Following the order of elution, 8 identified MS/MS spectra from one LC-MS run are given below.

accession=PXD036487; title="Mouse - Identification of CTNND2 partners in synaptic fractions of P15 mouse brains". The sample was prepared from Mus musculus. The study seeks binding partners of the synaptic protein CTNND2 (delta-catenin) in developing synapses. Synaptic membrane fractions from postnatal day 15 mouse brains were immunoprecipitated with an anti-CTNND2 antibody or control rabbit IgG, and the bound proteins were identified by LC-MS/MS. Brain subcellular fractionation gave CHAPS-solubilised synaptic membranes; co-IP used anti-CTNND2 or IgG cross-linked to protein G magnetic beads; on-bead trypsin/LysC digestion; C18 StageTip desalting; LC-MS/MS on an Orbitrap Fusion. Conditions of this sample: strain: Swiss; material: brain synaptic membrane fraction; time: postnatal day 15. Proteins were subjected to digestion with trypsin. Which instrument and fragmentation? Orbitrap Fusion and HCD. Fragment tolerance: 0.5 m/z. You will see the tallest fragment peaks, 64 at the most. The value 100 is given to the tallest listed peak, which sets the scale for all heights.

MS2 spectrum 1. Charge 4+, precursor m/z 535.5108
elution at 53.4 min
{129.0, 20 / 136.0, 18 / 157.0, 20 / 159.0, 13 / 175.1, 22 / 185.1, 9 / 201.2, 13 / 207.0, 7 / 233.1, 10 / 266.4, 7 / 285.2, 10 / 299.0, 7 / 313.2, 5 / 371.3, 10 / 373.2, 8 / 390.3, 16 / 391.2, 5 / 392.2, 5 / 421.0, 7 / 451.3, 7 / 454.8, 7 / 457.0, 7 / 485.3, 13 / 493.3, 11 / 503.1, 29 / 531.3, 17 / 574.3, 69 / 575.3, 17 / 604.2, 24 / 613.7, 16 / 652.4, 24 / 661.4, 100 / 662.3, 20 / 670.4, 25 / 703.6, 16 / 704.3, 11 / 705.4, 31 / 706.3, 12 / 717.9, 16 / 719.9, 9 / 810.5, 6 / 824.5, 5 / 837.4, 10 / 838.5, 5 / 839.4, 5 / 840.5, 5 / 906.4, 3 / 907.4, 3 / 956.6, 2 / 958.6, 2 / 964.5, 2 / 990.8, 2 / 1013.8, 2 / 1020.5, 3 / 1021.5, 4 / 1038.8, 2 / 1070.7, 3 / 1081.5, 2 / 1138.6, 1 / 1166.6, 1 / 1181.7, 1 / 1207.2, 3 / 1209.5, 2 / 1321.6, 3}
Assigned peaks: 157.0 y1-H2O; 175.1 y1; 373.2 y3-NH3; 390.3 y3; 391.2 y3 isotope; 485.3 y4-H2O; 531.3 precursor-H2O 4+; 574.3 y5; 575.3 y5 isotope; 604.2 b11 2+; 661.4 b12 2+; 705.4 y6; 706.3 y6 isotope; 717.9 b13 2+; 837.4 b7; 838.5 b7 isotope; 906.4 a8; 1321.6 b12
Best hit: MGINFHHPGTDNIMALNTR, 99%
Formula: C91H143N29O27S2
Precursor mass error: -0.4 ppm
Stretches of unproven order: M1-H7, P8-D11, A15-L16, N17-T18

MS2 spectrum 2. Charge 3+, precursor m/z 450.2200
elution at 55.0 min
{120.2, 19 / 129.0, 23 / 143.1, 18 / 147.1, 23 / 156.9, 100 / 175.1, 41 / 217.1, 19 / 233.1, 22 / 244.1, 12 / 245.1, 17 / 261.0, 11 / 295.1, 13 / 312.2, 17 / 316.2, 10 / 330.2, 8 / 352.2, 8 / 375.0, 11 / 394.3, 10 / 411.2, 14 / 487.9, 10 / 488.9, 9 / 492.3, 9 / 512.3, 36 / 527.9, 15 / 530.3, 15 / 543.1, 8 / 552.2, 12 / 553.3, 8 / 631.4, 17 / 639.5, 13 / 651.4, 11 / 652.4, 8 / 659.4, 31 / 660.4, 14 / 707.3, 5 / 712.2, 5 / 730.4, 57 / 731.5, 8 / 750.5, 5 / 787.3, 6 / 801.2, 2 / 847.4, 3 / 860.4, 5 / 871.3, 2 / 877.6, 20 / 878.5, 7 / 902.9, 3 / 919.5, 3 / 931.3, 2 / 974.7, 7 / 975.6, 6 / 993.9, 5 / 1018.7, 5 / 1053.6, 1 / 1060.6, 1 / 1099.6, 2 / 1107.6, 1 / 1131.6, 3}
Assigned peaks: 120.2 imm F; 156.9 y2 2+; 175.1 y1; 233.1 a2; 244.1 b2-NH3 or y6 3+; 261.0 b2; 295.1 y2-NH3; 312.2 y2; 330.2 y5 2+; 394.3 y3-NH3; 411.2 y3; 487.9 y8 2+; 512.3 y4; 659.4 y5; 660.4 y5 isotope; 730.4 y6; 731.5 y6 isotope; 860.4 y7-NH3; 877.6 y7; 878.5 y7 isotope; 974.7 y8; 975.6 y8 isotope
Best hit: MENPFAFTVHR, 99%
Formula: C61H89N17O16S
Precursor mass error: -0.9 ppm
Stretches of unproven order: M1-E2

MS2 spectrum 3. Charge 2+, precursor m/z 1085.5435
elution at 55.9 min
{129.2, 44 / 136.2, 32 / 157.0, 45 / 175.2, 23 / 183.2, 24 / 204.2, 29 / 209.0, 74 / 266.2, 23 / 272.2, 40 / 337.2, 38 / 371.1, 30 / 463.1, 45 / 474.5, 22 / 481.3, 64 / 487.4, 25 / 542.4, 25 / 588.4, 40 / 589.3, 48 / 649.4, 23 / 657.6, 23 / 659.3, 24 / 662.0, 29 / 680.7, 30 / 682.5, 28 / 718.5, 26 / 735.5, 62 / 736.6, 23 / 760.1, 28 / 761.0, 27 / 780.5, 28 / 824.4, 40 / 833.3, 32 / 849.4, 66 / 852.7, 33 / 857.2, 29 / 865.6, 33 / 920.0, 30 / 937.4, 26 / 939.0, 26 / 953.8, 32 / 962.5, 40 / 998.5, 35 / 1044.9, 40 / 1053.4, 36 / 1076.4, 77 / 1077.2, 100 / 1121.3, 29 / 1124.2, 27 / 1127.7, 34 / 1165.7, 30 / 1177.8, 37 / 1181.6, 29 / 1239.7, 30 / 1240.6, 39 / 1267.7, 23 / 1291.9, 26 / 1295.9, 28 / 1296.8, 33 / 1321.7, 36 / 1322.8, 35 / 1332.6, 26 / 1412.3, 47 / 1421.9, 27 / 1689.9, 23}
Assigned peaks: 129.2 y1-H2O; 209.0 b2; 266.2 b3; 337.2 b4; 481.3 b6; 487.4 y4; 588.4 y5; 649.4 b8; 718.5 b16-H2O 2+; 849.4 b10; 1076.4 precursor-H2O 2+; 1177.8 y10; 1239.7 b14; 1321.7 y12; 1322.8 y12 isotope; 1689.9 y16
Best hit: HAGAGSPATVGSMDTLETVQLK, 99%
Formula: C91H152N26O33S
Precursor mass error: -0.5 ppm
Stretches of unproven order: H1-A2, G5-S6, P7-A8, T9-V10, G11-S12, M13-D14, T15-E17, V19-K22

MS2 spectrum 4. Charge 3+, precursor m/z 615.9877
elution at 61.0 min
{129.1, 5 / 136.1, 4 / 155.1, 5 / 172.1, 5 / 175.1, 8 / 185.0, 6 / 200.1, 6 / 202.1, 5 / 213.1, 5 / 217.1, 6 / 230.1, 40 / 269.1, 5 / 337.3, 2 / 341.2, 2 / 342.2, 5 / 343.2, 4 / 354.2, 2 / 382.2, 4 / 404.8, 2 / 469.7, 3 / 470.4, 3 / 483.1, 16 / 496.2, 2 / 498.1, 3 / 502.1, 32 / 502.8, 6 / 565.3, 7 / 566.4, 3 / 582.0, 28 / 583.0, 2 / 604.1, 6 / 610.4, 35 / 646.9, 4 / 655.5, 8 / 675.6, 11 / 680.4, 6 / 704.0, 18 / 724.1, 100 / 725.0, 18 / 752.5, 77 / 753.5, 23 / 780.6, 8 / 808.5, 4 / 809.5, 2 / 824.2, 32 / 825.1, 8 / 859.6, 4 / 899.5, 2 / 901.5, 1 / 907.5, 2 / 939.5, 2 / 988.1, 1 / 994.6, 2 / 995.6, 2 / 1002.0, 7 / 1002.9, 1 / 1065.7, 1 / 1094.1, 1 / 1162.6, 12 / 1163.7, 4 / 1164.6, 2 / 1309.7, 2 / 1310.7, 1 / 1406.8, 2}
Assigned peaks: 136.1 imm Y; 175.1 y1; 202.1 a2; 213.1 b2-NH3; 230.1 b2; 404.8 y7 2+; 470.4 b9 2+; 498.1 y9 2+; 502.1 y14 3+; 565.3 y5; 566.4 y5 isotope; 582.0 y11 2+; 610.4 precursor-H2O 3+; 655.5 y12 2+; 680.4 y6; 704.0 y13 2+; 752.5 y14 2+; 808.5 y7; 809.5 y7 isotope; 907.5 y8; 939.5 b9; 994.6 y9; 995.6 y9 isotope; 1162.6 y11; 1163.7 y11 isotope; 1309.7 y12; 1310.7 y12 isotope; 1406.8 y13
Best hit: DNLPPFPASVKDGYAVR, 99%
Formula: C84H128N22O25
Precursor mass error: -0.4 ppm
Stretches of unproven order: D1-N2, P7-A8, G13-V16

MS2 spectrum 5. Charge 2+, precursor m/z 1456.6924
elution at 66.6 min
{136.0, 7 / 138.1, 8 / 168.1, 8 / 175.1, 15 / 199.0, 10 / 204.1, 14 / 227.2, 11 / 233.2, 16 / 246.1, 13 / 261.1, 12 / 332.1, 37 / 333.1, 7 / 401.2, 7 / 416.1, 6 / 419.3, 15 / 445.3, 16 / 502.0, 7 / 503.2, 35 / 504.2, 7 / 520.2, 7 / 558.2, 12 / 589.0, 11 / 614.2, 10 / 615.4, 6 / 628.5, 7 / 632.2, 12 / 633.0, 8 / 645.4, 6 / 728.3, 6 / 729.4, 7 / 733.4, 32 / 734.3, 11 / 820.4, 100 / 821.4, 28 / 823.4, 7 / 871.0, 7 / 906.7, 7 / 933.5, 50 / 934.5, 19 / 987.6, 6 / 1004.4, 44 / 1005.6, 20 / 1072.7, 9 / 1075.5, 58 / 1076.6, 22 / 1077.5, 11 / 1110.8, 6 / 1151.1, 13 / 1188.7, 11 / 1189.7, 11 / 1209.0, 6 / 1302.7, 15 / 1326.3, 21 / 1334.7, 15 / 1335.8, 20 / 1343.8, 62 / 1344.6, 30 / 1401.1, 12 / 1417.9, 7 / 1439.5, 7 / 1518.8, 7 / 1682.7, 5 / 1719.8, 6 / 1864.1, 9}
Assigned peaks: 136.0 imm Y; 175.1 y1; 199.0 a2; 227.2 b2; 246.1 y2; 503.2 y4; 504.2 y4 isotope; 558.2 b5; 614.2 y5-H2O; 632.2 y5; 645.4 b6; 728.3 b7-H2O; 729.4 b7-NH3; 733.4 y6; 734.3 y6 isotope; 820.4 y7; 821.4 y7 isotope; 933.5 y8; 934.5 y8 isotope; 987.6 y9-NH3; 1004.4 y9; 1005.6 y9 isotope; 1075.5 y10; 1076.6 y10 isotope; 1188.7 y11; 1302.7 y12; 1334.7 y26-H2O 2+; 1343.8 y26 2+; 1518.8 y14; 1719.8 y16
Best hit: ILPYASTSSEGSNSTDNIAALSTEQEAR, 99%
Formula: C120H194N34O50
Precursor mass error: +0.7 ppm
Stretches of unproven order: P3-A5, T7-S12, N13-S14, T15-D16, Q25-E26

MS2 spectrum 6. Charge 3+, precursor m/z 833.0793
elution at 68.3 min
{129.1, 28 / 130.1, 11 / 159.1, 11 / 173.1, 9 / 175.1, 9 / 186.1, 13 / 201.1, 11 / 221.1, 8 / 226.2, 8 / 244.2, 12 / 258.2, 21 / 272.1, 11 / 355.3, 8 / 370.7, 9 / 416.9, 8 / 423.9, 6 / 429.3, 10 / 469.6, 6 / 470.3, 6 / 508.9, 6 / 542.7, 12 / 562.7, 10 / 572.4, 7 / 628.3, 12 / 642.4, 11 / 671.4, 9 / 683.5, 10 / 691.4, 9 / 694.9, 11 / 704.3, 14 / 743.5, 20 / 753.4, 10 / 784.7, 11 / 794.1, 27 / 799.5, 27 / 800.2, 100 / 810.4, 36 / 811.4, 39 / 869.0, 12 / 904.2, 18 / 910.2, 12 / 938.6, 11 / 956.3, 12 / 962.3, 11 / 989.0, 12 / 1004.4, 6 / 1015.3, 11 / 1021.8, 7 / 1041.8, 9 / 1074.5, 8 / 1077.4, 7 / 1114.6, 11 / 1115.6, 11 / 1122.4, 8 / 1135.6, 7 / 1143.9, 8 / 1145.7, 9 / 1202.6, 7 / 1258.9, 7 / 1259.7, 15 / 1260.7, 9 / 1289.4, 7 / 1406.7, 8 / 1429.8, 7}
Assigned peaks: 159.1 imm W; 175.1 y1; 201.1 b4 2+; 258.2 b2; 272.1 y2-H2O; 370.7 b7 2+; 469.6 b13 3+; 691.4 y6; 694.9 b13-H2O 2+; 704.3 b13 2+; 811.4 b15 2+ or b8; 904.2 b17 2+; 1004.4 y9; 1074.5 y10-NH3; 1406.7 b13
Best hit: KEAARIAAEFYGVSQGQGSWADR, 90%
Formula: C109H165N33O35
Precursor mass error: +0.6 ppm
Stretches of unproven order: K1-E2, R5-A7, A8-V13, Q15-Q17, G18-D22

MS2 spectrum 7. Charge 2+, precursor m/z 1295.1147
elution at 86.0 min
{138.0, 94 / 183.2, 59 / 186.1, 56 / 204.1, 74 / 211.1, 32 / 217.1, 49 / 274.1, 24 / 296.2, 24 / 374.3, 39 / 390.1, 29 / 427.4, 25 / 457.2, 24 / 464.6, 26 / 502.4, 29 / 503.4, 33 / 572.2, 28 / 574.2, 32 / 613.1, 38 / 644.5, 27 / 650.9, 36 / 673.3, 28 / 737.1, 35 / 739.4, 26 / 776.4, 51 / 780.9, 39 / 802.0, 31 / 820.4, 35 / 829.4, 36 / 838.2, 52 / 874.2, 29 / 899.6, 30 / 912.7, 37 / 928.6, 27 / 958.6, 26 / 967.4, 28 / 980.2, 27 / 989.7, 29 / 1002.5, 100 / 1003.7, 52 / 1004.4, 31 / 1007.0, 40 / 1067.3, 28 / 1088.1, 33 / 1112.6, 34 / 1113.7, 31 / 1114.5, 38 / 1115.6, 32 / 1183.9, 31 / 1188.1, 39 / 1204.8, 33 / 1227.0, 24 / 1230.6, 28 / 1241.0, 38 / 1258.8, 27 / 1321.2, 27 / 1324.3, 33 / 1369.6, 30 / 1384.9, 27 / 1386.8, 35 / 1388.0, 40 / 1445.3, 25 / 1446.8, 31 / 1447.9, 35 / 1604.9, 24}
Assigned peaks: 217.1 b2-H2O; 390.1 y4; 503.4 y5; 574.2 b5; 737.1 b6; 776.4 y8; 820.4 b7-H2O; 838.2 b7; 967.4 b8-H2O; 1002.5 y10; 1003.7 y10 isotope; 1230.6 y12 or b11; 1446.8 y14; 1447.9 y14 isotope; 1604.9 y16
Best hit: FSEPLYTFSASEDLPEGSEIGSVK, 99%
Formula: C116H173N25O42
Precursor mass error: -0.8 ppm
Stretches of unproven order: F1-L5, S9-A10, S11-L14, P15-E16, G17-E19, G21-K24

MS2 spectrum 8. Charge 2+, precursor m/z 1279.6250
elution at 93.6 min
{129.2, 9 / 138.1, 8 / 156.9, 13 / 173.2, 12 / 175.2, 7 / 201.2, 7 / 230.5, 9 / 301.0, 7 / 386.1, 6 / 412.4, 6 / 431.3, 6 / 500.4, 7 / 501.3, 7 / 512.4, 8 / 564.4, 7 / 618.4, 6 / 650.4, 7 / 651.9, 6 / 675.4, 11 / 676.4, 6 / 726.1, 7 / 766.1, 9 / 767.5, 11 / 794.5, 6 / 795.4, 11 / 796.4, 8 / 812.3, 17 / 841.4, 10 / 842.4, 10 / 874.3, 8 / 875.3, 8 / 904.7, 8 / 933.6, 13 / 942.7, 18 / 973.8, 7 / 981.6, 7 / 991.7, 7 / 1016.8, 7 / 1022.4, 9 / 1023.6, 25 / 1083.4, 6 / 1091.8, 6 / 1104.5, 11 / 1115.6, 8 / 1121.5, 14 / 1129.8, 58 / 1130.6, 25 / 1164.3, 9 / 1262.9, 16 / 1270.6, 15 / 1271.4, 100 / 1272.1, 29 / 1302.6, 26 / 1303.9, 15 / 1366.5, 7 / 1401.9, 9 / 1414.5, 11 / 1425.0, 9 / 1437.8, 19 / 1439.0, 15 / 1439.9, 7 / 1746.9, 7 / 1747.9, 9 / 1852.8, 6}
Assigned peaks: 175.2 y1; 301.0 b3; 512.4 b5; 675.4 b6; 794.5 b7-H2O; 795.4 b7-NH3; 812.3 b7; 841.4 y7; 874.3 y15 2+; 942.7 y16 2+; 1104.5 b10-NH3; 1121.5 b10; 1129.8 y19 2+; 1164.3 b20 2+; 1270.6 precursor-H2O 2+; 1437.8 y12; 1439.0 y12 isotope; 1746.9 y15
Best hit: QGDPNYHPVLPWVVDFTTPYGR, 90%
Formula: C120H168N30O33
Precursor mass error: -1.4 ppm
Stretches of unproven order: Q1-D3, P4-N5, P8-L10, P11-D15, F16-Y20